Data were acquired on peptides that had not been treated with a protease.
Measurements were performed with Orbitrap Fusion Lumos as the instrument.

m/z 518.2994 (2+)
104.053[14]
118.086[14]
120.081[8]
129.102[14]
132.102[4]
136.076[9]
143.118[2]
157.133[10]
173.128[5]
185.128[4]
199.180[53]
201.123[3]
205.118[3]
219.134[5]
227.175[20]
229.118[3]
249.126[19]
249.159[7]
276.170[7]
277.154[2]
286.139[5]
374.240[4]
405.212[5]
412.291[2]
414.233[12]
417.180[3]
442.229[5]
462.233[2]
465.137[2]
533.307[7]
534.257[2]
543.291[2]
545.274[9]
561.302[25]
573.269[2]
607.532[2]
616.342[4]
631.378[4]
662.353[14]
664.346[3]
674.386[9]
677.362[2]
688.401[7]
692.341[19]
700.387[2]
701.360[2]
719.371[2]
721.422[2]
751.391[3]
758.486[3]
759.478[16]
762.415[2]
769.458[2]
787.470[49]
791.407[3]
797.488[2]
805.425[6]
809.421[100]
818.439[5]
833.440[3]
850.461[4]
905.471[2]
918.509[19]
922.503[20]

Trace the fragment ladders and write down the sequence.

The neutral mass calculated from the precursor m/z 518.2994 and charge 2+ is 1034.584 Da.

y series, C-terminal end first, starting from the mass of water plus a proton (19.018):
y1 118.086: +99.068 = V
y2 249.126: +131.040 = M
y? 405.212: +156.086 = a mass that would fit R, or G + V
y? 534.257: +129.045 = E
y? 662.353: +128.096 = K
y? 809.421: +147.068 = F
y? 922.503: +113.082 = L/I
MH+ exceeds the last y ion by 113.09, corresponding to L/I

b ladder from the N-terminus, baseline proton = 1.007:
b2 227.175: +226.168 = perhaps L/I + L/I
b3 374.240: +147.065 = F
b5 631.378: +257.138 = a mass that would fit E + K, or R + T
b6 688.401: +57.023 = G
b7 787.470: +99.069 = V
b8 918.509: +131.039 = M
MH+ - H2O - last b ion: 99.07 = V

The peptide matched here is LLFKEGVMV; its mass is calculated as 1034.583 Da. The ladders do not distinguish L from I.

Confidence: 99%
Annotation:
y7	809.421
a2	199.180
b7	787.470
y8	922.503
b2	227.175
y2	249.126
b8	918.509
a7	759.478
y6	662.353
imm. M	104.053
y1	118.086
int. KEGV	414.233
imm. F	120.081
b6	688.401
int. FK	276.170
int. EGV	286.139
y4	405.212
b3	374.240
b5	631.378
int. EGVM	417.180
y7-H2O	791.407
y8-NH3	905.471
y5	534.257
b7-H2O	769.458
int. FKEG	462.233